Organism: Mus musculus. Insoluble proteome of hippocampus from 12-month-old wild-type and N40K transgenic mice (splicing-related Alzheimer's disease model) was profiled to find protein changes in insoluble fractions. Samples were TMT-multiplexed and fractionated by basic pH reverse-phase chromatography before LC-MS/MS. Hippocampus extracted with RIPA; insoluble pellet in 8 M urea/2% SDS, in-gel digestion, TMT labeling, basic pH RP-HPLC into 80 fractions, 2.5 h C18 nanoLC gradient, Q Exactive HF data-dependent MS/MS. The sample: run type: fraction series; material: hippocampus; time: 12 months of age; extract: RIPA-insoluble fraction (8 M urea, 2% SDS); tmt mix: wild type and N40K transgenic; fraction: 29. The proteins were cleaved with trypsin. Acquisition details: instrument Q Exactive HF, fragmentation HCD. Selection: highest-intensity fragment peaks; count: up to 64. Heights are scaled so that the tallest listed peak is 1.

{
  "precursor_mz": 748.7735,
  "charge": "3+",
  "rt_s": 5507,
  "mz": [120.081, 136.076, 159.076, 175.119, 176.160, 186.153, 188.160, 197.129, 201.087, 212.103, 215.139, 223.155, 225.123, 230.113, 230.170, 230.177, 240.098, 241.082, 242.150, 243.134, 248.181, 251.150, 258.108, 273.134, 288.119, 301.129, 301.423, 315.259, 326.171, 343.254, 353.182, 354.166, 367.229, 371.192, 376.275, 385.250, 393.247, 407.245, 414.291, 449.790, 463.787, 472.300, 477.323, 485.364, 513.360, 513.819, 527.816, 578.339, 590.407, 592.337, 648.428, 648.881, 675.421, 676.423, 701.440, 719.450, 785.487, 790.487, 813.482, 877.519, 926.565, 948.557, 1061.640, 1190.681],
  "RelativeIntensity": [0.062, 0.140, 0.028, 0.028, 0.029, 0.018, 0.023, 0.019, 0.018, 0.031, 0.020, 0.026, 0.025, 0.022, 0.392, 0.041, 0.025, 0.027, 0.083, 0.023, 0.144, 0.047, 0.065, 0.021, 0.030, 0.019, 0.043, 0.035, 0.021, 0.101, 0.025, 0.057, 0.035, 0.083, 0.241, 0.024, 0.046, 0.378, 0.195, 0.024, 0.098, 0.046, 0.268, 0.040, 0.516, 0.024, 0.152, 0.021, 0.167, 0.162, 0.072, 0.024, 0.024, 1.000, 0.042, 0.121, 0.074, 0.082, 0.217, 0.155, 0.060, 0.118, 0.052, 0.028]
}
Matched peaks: y1 (376.275) | y2 (477.323) | y3 (590.407) | y4 (719.450) | y5 (790.487) | y6 (877.519) | y7 (948.557) | y8 (1061.640) | y9 (1190.681) | b1 (343.254) | b2 (414.291) | b3 (513.360) | b4 (676.423) | b5 (813.482) | b5^2+ (407.245) | b6 (926.565) | b6^2+ (463.787) | b7^2+ (527.816) | b8^2+ (592.337) | b9^2+ (648.881) | y4-H2O (701.440) | a1 (315.259) | a3 (485.364) | a4 (648.428) | a5 (785.487) | internal AS (159.076) | internal LT-H2O (197.129) | internal AE (201.087) | internal ASA-H2O (212.103) | internal LT (215.139) | internal HL-CO (223.155) | internal EL-H2O (225.123) | internal ASA (230.113) | internal QE-H2O (240.098) | internal LQ (242.150) | internal EL (243.134) | internal HL (251.150) | internal QE (258.108) | internal YH-CO (273.134) | internal SAE (288.119) | internal YH (301.129) | internal LQE-H2O (353.182) | internal LQE (371.192) | immonium Y (136.076) | cleaved tag (230.170)
Possible peptides:
  [TMT6plex]-IAVYHLQELASAELTK[TMT6plex], probability 99%
Chemical formula: C97[13C]8H172N22[15N]2O29 | Error: +2.5 ppm | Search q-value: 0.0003 | Neutral mass: 2243.299 Da | Residues the ladder does not order: none